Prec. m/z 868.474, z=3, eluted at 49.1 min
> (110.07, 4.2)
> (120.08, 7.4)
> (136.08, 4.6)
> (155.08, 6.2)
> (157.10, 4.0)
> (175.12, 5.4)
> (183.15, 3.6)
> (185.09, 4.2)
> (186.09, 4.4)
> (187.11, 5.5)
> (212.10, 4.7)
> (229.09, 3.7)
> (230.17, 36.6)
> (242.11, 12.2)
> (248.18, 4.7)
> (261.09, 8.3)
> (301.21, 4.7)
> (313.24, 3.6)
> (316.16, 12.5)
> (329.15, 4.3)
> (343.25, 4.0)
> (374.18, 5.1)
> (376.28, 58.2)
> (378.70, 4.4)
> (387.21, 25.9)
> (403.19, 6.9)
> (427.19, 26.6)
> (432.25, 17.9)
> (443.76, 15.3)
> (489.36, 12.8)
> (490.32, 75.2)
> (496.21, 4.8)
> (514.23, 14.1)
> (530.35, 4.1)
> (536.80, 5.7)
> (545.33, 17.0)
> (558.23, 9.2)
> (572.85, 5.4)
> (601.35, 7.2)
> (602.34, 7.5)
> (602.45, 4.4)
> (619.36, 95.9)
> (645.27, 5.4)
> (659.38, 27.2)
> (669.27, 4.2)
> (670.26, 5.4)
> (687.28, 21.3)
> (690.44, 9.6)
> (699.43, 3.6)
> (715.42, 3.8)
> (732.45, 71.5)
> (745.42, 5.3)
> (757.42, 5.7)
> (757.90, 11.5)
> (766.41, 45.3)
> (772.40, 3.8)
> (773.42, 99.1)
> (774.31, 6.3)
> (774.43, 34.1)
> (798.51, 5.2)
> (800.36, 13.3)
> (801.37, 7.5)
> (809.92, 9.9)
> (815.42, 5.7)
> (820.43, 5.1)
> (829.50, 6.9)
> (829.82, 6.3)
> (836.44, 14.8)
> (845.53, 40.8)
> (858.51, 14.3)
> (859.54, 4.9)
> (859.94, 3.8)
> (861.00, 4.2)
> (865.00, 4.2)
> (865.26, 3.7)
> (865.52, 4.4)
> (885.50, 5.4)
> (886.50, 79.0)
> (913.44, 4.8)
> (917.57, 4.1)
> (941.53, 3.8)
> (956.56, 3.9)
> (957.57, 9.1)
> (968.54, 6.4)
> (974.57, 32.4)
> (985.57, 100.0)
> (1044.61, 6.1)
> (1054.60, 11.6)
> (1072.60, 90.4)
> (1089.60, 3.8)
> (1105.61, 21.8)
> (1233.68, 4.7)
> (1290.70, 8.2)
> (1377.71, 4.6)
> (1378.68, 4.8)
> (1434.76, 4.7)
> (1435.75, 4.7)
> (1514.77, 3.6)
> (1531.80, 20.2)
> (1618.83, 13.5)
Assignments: {"y1 +K[TMT6plex]": 376.28, "y2 +N": 490.32, "y3 +E": 619.36, "y4 +L": 732.45, "y5 +L": 845.53, "y6 +E": 974.57, "y7 +M": 1105.61, "y8 +Q": 1233.68, "y9 +G": 1290.70, "y11 +GS": 1434.76, "y12 +P": 1531.80, "y12(2+)": 766.41, "y13 +S": 1618.83, "y13(2+)": 809.92, "b1 +[TMT6plex]-A": 301.21, "b2 +M": 432.25, "b3 +L": 545.33, "b4 +N": 659.38, "b5 +N": 773.42, "b6 +L": 886.50, "b7 +V": 985.57, "b8 +S": 1072.60, "y3-18": 601.35, "y3-17": 602.34, "y4-17": 715.42, "y6-18": 956.56, "y12-17": 1514.77, "y12-17(2+)": 757.90, "b7-17": 968.54, "b8-18": 1054.60, "a5": 745.42, "a6": 858.51, "a7": 957.57, "a8": 1044.61, "PG internal": 155.08, "SP-28 internal": 157.10, "SP internal": 185.09, "GQ internal": 186.09, "VS internal": 187.11, "NN internal": 229.09, "SPG internal": 242.11, "ME internal": 261.09, "SPGS internal": 329.15, "MEL internal": 374.18, "PGSGQ internal": 427.19, "PGSGQM internal": 558.23, "tag ion": 230.17}
First choice: [TMT6plex]-AMLNNLVSPGSGQMELLENK[TMT6plex]
Assignment confidence: secure
Other contenders: none found
Formula: C106[13C]8H193N27[15N]2O35S2
Monoisotopic mass: 2602.3864 Da
Organism: Rattus norvegicus
Stretches of unproven order: G10-S11

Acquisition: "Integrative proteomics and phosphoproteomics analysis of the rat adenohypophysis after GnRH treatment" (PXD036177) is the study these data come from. Organism of origin: Rattus norvegicus. Sample details: material: adenohypophysis; multiplexed conditions: negative control and GnRH (gonadorelin) treated. Proteins were cut into peptides with trypsin. The spectra come from Q Exactive HF, and fragmentation was by HCD.